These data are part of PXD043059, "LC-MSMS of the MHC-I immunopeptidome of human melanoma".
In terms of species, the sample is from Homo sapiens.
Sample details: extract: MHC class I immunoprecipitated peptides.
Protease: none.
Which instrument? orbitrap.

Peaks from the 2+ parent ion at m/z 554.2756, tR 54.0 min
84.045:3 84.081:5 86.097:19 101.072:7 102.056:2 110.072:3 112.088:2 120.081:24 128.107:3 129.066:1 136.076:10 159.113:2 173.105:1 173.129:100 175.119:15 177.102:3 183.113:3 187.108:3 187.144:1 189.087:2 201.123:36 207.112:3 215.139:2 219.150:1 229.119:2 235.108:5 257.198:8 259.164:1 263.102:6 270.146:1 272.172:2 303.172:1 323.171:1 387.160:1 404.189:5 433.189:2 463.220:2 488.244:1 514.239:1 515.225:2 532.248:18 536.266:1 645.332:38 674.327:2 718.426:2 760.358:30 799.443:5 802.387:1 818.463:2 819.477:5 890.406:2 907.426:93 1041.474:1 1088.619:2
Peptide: TVFDIQNDR (confident)
Precursor error: +0.9 ppm
Cleavages seen: 6 of 8
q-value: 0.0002
Organism: Homo sapiens
Precursor neutral mass: 1106.537 Da
Order not fixed by the main ion series: T1-V2, N7-D8
Interpreted peaks:
84.045: imm. Q-NH3
86.097: imm. L/I
101.072: imm. Q
112.088: imm. R-NH3
120.081: imm. F
173.129: a2
175.119: y1
183.113: b2-H2O
201.123: b2
229.119: internal DI
235.108: internal FD-CO
263.102: internal FD
323.171: y5 2+
387.160: y3-NH3
404.189: y3
463.220: b4
514.239: y4-H2O
515.225: y4-NH3
532.248: y4
645.332: y5
760.358: y6
890.406: y7-NH3
907.426: y7